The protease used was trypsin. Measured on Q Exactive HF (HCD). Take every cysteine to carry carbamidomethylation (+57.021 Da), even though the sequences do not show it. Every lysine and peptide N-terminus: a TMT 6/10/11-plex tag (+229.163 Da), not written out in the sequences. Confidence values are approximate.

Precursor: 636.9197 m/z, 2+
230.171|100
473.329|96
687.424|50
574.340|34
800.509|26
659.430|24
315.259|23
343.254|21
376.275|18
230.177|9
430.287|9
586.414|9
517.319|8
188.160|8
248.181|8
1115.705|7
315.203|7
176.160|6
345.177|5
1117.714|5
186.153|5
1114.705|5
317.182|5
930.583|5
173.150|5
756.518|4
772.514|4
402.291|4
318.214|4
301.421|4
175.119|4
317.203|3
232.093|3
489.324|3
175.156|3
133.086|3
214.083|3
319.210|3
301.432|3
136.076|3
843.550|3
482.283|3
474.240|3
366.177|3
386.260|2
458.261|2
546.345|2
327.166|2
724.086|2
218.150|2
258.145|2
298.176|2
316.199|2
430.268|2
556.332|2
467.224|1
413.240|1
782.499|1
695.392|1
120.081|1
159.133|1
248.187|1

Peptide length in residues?
A total of 8 residues.

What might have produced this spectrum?
LSSGLLPK
Confidence in the match: near certain
Runners-up: none close

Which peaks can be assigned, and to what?
* 214.08 = int(SSG-H2O)
* 230.17 = tag ion
* 232.09 = int(SSG)
* 258.15 = int(SGL)
* 315.26 = a1
* 343.25 = b1
* 345.18 = int(SSGL)
* 376.28 = y1
* 402.29 = a2
* 430.29 = b2
* 473.33 = y2
* 489.32 = a3
* 517.32 = b3
* 546.35 = a4
* 556.33 = b4-H2O
* 574.34 = b4
* 586.41 = y3
* 659.43 = a5
* 687.42 = b5
* 756.52 = y5
* 772.51 = a6
* 782.50 = b6-H2O
* 800.51 = b6
* 843.55 = y6
* 930.58 = y7